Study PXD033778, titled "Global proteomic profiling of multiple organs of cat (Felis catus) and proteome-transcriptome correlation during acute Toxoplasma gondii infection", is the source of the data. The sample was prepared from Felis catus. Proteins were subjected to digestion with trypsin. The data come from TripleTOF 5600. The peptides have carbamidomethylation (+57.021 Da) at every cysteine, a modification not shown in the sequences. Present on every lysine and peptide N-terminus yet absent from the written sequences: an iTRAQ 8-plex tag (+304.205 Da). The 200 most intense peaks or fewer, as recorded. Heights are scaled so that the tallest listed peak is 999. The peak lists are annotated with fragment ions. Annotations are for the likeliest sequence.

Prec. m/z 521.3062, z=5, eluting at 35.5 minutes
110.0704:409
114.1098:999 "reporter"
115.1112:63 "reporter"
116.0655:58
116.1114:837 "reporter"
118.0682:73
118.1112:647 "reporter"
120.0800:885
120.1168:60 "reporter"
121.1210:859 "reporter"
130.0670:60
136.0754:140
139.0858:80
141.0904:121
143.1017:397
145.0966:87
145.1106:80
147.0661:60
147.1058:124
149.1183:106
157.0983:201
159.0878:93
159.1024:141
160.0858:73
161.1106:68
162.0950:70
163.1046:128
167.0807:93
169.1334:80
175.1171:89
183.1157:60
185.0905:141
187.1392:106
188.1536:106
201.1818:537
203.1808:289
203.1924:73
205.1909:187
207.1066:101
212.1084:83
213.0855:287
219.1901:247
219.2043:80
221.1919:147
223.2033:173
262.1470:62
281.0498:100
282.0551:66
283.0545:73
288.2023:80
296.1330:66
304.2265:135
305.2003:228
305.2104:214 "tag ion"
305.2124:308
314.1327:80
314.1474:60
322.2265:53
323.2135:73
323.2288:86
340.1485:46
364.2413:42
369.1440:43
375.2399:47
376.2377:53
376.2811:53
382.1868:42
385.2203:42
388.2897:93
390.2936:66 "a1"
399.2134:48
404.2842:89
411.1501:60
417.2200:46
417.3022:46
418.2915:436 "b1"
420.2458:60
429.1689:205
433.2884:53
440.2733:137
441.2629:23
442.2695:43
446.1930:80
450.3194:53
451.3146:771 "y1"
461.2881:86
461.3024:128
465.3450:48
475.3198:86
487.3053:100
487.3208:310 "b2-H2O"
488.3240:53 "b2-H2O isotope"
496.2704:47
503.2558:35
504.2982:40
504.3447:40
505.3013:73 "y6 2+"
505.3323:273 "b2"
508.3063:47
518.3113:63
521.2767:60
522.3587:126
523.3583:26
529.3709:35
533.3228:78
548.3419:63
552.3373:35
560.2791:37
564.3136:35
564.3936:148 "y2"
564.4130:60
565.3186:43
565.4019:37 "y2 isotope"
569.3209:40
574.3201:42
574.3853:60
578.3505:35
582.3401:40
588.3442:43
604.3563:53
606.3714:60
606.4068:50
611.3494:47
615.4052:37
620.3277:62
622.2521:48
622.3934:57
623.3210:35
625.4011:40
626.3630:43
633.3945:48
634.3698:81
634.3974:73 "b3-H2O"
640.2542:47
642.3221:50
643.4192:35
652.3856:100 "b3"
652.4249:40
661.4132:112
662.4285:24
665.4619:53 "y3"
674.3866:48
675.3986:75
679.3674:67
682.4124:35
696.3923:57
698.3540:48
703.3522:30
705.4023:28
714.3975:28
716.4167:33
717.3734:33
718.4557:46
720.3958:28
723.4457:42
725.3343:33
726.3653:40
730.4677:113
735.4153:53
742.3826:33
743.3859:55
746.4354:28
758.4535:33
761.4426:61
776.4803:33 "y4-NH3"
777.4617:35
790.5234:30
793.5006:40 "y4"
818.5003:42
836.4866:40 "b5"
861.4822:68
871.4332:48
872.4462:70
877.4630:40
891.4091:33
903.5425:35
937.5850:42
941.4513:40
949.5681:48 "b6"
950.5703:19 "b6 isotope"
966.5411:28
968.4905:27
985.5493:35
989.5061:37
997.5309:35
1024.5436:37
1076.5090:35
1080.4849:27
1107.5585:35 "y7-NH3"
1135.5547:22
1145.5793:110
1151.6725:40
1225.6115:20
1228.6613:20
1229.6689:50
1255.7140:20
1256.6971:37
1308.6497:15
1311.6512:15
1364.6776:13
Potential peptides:
1) LSFPSIKPDTDQTLK (confidence 99%)
Elemental formula: C97[13C]21H196N27[15N]3O34
Monoisotopic mass: 2601.5146 Da
Source protein: PHD-type domain-containing protein (DPF2, A0ABI8A4C2)
Organism: Felis catus
Observed mass: 2601.495 Da